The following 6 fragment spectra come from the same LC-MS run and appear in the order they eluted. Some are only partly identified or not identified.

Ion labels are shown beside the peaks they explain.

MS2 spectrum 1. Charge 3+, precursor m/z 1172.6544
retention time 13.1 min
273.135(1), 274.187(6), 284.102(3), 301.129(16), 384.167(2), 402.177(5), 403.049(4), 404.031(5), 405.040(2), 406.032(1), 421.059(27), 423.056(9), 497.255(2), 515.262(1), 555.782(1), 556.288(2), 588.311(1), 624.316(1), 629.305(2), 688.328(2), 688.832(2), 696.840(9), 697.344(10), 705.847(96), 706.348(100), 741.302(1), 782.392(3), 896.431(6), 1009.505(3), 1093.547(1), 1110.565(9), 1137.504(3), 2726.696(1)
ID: unidentified

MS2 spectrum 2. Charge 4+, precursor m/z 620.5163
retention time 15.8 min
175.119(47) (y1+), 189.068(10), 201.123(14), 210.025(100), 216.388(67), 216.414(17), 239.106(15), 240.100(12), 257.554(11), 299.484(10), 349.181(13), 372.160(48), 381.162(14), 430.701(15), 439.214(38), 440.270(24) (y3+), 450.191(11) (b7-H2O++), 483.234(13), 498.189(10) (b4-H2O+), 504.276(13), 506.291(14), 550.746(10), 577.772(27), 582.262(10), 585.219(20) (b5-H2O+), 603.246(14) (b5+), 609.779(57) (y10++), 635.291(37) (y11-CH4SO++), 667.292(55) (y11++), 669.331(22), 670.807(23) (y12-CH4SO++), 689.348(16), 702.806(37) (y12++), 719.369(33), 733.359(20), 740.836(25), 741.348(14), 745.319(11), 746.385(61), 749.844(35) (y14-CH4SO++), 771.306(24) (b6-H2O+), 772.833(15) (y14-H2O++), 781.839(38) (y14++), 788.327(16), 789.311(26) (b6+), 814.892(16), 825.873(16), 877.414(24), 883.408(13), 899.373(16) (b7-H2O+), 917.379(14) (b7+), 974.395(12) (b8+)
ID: EDDRSWQGTADGGMM[Oxidation]DRDHKR
Conf.: 45%
Other contenders: EDDRSWQGTADGGM[Oxidation]MDRDHKR (45%)
The peaks do not settle the modification site.
Species: Homo sapiens

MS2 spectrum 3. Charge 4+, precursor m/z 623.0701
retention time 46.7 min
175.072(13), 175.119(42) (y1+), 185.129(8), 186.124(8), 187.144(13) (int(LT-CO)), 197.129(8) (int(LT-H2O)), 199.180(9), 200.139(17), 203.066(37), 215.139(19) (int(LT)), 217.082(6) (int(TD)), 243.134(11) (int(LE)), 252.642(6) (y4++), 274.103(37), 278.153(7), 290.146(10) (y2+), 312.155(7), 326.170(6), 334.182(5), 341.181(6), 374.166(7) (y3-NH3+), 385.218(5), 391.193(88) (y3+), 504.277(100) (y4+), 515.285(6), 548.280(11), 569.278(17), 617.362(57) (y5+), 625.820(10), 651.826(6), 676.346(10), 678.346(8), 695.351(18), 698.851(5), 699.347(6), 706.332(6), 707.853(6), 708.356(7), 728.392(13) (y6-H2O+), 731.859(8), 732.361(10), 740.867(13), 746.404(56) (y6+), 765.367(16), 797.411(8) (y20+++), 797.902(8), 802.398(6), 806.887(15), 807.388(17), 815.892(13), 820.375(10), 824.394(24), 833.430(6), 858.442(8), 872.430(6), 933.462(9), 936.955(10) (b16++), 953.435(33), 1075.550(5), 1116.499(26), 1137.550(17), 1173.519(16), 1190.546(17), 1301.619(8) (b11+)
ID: VSRLETELDEEKNTVELLTDR
Conf.: 90%
Other contenders: none close
Modifications: none
Matched intensity: 45%
Bond coverage: 8 of 20
Species: Homo sapiens
Apparently also in the isolation window: SDALETLGFLNHYQMK/3 at m/z 622.97, with b2+ 203.066, b3+ 274.103, y2+ 278.153, y4+ 569.278, y5+ 706.332, y6+ 820.375, y7+ 933.462, y9+ 1137.550

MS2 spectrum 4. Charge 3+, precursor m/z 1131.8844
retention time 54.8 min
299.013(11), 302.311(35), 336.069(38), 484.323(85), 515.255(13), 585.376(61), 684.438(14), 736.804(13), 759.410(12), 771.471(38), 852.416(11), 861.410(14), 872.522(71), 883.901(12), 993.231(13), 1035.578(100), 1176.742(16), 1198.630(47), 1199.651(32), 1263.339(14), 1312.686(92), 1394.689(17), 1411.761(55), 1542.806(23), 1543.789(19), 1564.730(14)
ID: unidentified

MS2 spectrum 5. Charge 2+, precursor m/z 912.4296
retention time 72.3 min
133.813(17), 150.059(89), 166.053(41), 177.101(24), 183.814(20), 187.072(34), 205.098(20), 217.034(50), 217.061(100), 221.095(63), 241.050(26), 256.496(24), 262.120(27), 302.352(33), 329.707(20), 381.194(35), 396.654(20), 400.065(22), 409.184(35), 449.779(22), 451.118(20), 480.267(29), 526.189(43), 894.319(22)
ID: unknown

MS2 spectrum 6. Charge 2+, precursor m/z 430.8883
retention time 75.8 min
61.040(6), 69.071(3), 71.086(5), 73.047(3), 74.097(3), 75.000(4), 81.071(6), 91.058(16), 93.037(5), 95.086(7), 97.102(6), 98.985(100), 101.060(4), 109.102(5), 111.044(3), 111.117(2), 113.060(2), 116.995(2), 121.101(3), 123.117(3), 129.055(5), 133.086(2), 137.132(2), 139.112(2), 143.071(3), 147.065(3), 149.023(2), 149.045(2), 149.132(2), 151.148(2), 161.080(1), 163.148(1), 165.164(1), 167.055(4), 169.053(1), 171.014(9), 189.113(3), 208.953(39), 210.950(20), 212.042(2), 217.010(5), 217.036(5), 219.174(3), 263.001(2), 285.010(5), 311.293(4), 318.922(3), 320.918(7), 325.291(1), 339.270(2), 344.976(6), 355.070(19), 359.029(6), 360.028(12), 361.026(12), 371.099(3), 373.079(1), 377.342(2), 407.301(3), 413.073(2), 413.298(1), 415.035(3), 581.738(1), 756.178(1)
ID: no peptide assigned

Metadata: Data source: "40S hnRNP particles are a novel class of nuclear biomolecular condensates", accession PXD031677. This one is from Homo sapiens. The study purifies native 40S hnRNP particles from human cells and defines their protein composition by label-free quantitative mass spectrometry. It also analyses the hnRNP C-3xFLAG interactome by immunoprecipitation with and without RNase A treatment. Enzyme used for proteolysis: trypsin.